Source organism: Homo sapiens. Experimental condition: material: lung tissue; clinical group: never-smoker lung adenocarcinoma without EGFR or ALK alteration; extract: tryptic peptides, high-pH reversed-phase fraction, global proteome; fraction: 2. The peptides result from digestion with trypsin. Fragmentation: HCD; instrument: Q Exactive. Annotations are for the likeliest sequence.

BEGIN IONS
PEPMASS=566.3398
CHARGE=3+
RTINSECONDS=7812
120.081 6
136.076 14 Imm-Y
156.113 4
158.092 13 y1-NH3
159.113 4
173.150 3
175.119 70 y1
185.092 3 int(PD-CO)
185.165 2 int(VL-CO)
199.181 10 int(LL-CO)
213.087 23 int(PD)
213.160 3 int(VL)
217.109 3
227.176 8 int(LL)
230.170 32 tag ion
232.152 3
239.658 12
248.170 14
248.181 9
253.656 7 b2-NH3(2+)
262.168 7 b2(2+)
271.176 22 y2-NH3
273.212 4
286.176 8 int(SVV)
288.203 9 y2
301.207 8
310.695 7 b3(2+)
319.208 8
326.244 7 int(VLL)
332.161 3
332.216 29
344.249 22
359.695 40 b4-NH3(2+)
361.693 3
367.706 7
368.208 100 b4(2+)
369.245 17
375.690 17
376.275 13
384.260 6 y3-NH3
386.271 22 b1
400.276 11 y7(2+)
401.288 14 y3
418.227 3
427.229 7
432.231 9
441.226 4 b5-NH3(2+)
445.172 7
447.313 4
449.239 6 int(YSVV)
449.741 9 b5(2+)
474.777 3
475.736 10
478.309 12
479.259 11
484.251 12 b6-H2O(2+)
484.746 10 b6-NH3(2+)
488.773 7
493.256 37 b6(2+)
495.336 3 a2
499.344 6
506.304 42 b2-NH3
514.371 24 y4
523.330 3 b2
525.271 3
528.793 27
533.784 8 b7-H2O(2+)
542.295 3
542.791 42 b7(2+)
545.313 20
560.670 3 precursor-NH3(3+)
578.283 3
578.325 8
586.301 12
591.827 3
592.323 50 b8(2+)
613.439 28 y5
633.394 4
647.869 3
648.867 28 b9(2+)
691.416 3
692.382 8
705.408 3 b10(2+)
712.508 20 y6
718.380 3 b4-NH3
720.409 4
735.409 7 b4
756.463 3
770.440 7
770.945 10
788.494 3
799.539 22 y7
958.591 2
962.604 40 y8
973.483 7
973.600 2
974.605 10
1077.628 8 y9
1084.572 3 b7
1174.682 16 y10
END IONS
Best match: [+229.1629]-RHPDYSVVLLLR (high, 99%)
Mods: a TMT 6/10/11-plex tag on the N-terminus
Molecular formula: C75[13C]4H130N21[15N]O19
Precursor error: -0.7 ppm
Backbone bonds with an ion: 11 of 11
Protein: Albumin (ALB, P02768)
Residues: 361-372
Order taken from the database: none